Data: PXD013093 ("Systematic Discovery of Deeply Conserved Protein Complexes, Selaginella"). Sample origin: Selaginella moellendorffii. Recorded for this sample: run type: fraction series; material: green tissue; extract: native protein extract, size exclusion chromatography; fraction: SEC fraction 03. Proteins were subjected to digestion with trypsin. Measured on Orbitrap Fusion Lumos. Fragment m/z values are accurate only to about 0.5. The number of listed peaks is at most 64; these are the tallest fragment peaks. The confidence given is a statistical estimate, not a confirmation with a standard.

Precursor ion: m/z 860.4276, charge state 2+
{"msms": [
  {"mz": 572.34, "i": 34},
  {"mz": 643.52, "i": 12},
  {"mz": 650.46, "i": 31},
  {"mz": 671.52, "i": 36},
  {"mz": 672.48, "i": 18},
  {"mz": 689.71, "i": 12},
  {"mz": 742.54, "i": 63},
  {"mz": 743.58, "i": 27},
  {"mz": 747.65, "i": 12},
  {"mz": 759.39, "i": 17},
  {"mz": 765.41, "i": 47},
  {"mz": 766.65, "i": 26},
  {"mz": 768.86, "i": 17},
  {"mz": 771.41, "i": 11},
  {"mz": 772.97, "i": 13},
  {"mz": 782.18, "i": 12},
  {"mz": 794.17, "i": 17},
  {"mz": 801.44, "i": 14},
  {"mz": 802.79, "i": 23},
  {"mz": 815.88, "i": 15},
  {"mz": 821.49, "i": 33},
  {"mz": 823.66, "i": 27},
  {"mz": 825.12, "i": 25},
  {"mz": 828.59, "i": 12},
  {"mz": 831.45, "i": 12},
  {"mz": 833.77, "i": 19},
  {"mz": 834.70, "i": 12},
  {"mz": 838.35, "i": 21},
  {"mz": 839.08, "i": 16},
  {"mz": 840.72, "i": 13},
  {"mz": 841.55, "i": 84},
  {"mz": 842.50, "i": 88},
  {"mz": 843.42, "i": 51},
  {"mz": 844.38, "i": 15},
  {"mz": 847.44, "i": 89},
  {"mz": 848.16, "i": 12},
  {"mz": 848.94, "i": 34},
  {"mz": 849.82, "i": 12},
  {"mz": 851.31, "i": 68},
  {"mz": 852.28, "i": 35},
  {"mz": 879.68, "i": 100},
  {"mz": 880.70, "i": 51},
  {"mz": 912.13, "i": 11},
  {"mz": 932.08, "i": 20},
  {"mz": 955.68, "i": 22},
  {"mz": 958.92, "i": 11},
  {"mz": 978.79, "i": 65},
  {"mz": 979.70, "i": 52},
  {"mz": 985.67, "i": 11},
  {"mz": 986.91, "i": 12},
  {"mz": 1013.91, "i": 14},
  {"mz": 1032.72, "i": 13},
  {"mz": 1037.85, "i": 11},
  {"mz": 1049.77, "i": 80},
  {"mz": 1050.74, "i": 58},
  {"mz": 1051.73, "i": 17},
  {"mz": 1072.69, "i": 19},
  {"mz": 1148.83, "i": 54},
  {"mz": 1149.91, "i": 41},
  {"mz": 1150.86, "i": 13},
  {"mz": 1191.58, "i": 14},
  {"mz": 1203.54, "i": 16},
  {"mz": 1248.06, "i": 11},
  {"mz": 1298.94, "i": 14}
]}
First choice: DDIEVVAVNDPFTSAK
Confidence in the match: 99%
Next best: none close
Modified residues: none
Monoisotopic mass: 1718.8363 Da
Matched intensity: 52%
Cleavages seen: 6 of 15
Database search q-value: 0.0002
Fragment assignments: 650.46 (y6) | 765.41 (y7 +D) | 879.68 (y8 +N) | 978.79 (y9 +V) | 1049.77 (y10 +A) | 1148.83 (y11 +V) | 572.34 (b5) | 671.52 (b6 +V) | 742.54 (b7 +A) | 841.55 (b8 +V) | 955.68 (b9 +N) | 823.66 (b8-H2O) | 643.52 (a6) | 851.31 (precursor-H2O++) | 672.48 (b6 M+1) | 743.58 (b7 M+1) | 880.70 (y8 M+1) | 979.70 (y9 M+1) | 1050.74 (y10 M+1) | 1149.91 (y11 M+1)